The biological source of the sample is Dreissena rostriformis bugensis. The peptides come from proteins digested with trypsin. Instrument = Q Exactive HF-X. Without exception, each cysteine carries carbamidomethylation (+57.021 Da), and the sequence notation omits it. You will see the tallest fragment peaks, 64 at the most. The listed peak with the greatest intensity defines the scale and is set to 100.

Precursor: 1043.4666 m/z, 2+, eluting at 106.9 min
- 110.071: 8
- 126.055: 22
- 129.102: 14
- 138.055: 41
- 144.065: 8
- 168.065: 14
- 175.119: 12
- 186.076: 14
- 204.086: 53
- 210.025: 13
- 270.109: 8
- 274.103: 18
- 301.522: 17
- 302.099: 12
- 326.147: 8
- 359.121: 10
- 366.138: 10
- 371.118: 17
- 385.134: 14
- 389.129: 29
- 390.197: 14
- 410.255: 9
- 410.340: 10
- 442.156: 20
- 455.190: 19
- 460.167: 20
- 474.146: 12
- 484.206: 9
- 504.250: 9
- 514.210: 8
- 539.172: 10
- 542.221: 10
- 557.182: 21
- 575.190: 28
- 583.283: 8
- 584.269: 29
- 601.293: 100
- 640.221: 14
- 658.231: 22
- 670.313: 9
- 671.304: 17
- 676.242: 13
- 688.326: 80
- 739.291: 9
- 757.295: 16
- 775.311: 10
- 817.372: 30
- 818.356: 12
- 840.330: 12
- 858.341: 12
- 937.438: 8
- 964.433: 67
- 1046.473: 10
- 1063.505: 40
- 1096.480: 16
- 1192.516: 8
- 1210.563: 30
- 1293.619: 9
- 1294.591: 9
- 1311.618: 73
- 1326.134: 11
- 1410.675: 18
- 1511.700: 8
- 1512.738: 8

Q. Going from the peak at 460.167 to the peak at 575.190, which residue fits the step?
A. The gap comes to 115.023. The residue that fits is aspartate (D), residue mass 115.027.

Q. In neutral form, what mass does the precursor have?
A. Take the m/z, subtract 1.00728, multiply what remains by 2, and you get 2084.919 Da.

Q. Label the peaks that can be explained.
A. 390.197 -> y3, 601.293 -> y5, 688.326 -> y6, 817.372 -> y7, 964.433 -> y8, 1063.505 -> y9, 1210.563 -> y10, 1311.618 -> y11, 1410.675 -> y12, 274.103 -> b3, 389.129 -> b4, 460.167 -> b5, 575.190 -> b6, 676.242 -> b7, 775.311 -> b8, 129.102 -> y1-H2O, 583.283 -> y5-H2O, 584.269 -> y5-NH3, 670.313 -> y6-H2O, 671.304 -> y6-NH3, 1046.473 -> y9-NH3, 1293.619 -> y11-H2O, 1294.591 -> y11-NH3, 371.118 -> b4-H2O, 442.156 -> b5-H2O, 557.182 -> b6-H2O, 658.231 -> b7-H2O, 757.295 -> b8-H2O, 858.341 -> b9-H2O, 302.099 -> int(DDA), 326.147 -> int(PNN), 359.121 -> int(GDDA), 455.190 -> int(PNNE)

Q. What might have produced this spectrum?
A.
1. TGDDADTVTFVFESPNNEK, secure

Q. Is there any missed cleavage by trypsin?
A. Zero.

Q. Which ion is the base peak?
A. Ion: y5. m/z: 601.293. Corresponds to the last 5 residues (PNNEK), charge 1+.

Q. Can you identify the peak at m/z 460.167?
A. The ion observed at m/z 460.167 is b5. It represents the first 5 residues (TGDDA), charge 1+.

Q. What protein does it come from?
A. DNA sliding clamp PCNA (DPMN_027015, A0A9D4LUG0, Dreissena polymorpha), residues 92 to 110.